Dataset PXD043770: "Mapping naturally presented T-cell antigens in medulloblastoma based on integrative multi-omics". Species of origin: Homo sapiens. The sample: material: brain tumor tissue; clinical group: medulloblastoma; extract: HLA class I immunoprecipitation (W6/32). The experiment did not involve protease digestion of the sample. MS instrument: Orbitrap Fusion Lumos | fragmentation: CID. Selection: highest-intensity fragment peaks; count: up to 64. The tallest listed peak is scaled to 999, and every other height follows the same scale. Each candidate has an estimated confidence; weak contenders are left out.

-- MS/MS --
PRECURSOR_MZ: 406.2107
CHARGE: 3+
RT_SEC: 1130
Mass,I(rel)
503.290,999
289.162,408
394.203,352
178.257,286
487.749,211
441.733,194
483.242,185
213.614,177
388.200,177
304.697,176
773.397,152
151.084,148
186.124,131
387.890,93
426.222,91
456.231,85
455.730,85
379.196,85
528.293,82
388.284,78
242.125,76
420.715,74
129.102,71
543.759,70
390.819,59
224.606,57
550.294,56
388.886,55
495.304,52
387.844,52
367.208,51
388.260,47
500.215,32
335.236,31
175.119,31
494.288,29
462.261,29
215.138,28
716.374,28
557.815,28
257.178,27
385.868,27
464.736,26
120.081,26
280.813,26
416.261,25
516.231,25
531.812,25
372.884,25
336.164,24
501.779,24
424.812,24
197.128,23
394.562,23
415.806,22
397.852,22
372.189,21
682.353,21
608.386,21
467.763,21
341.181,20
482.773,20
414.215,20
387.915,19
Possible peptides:
- ELFRSTGHGGR [99%]
Formula: C51H81N19O16; Calculated monoisotopic mass: 1215.6109 Da; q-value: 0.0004; Organism: Homo sapiens
Peak identities: 120.08 imm(F) | 175.12 y1 | 213.61 y4(2+) | 215.14 a2 | 242.13 y5(2+) | 289.16 y3 | 336.16 y7(2+) | 372.19 b3-H2O | 414.22 y8(2+) | 426.22 y4 | 455.73 b8-H2O(2+) | 456.23 b8-H2O(2+)+i | 464.74 b8(2+) | 483.24 y5 | 487.75 y9(2+) | 528.29 b4-H2O | 716.37 b6-H2O | 773.40 b7-H2O